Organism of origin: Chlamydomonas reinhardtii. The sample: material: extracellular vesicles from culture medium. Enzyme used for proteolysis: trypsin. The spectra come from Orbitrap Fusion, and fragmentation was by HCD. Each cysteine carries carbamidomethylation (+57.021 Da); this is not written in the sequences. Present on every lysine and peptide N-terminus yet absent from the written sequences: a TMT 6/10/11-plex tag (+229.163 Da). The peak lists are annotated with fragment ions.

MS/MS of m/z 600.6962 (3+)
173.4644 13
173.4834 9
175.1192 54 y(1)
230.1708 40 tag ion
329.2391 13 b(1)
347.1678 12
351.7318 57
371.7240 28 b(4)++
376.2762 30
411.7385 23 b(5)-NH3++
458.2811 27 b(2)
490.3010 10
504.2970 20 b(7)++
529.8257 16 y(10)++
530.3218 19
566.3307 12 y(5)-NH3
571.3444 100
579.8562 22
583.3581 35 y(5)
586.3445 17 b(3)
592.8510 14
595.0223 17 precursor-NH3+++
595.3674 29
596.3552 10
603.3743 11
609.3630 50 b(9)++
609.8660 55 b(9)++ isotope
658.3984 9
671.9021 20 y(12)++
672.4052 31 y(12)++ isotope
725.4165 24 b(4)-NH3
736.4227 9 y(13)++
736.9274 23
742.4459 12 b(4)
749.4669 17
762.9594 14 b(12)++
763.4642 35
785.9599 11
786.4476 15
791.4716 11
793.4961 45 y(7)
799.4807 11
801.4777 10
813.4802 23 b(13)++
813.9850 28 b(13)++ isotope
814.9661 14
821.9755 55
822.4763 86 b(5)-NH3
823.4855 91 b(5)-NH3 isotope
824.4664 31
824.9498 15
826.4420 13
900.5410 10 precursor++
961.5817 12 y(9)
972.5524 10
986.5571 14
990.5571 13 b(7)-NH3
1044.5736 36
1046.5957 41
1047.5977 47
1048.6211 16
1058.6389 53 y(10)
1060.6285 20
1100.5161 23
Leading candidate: VEQRPPAPLPPLTR
Confidence in the match: high
Also possible: none close
Formula: C79[13C]4H139N22[15N]O21; Calculated monoisotopic mass: 1799.0620 Da; Cleavages seen: 9 of 13; Protein: 1-phosphatidylinositol 4-kinase (CHLRE_05g245550v5, A0A2K3DS70); Taxon: Chlamydomonas reinhardtii; Observed mass: 1799.067 Da; Order not fixed by the main ion series: P6-A7, P8-L9, P10-L12